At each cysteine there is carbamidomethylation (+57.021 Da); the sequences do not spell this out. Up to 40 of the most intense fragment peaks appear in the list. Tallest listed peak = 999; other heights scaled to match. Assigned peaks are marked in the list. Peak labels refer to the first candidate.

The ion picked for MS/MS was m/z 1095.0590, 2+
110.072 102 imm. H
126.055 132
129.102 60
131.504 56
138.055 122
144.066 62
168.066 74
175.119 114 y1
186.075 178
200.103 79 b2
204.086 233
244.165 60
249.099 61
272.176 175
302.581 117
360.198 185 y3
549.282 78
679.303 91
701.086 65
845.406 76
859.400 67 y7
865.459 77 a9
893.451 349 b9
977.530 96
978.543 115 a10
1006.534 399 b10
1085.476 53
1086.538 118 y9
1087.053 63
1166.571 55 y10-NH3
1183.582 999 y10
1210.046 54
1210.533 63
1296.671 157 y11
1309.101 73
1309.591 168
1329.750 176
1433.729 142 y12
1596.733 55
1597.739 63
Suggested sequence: AQIGGESLHIPNLQQQDQGR (0.90)
PTMs: none; Calculated mass: 2188.0985 Da; Intensity explained: 54%; Cleavages seen: 8 of 19; Protein: Basement membrane-specific heparan sulfate proteoglycan core protein (GEV33_012193, A0A8J6HA11); Organism: Tenebrio molitor; Measured neutral mass: 2188.103 Da

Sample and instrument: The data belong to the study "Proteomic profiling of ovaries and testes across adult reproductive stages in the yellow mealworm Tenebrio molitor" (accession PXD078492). Organism of origin: Tenebrio molitor. Sample conditions: material: ovary; time: 1 days post-eclosion. Peptides were produced with trypsin as the protease. Fragment spectra were generated by HCD and measured on Q Exactive HF.